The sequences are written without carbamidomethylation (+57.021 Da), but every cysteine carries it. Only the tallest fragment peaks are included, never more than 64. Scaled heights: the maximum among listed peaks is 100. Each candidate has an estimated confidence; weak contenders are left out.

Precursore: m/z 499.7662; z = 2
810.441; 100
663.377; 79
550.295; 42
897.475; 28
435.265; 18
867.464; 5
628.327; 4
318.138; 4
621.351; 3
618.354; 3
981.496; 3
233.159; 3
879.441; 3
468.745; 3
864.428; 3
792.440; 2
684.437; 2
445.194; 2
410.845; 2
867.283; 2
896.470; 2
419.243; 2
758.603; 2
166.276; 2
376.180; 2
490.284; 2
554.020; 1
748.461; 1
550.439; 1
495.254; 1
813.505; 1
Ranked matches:
1. TSFIDFLR [very strong, 99%]
Matched intensity: 83%
Bonds covered: 5 of 7
Order not fixed by the main ion series: F6-R8
Marked peaks:
318.138 → b3-H2O
435.265 → y3
550.295 → y4
663.377 → y5
792.440 → y6-H2O
810.441 → y6
897.475 → y7

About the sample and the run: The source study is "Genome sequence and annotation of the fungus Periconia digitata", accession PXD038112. In terms of species, the sample is from Periconia digitata. Conditions of this sample: strain: Y3 (CNCM I-4278); material: mycelium. Digestion protease: trypsin. Measured on timsTOF Pro.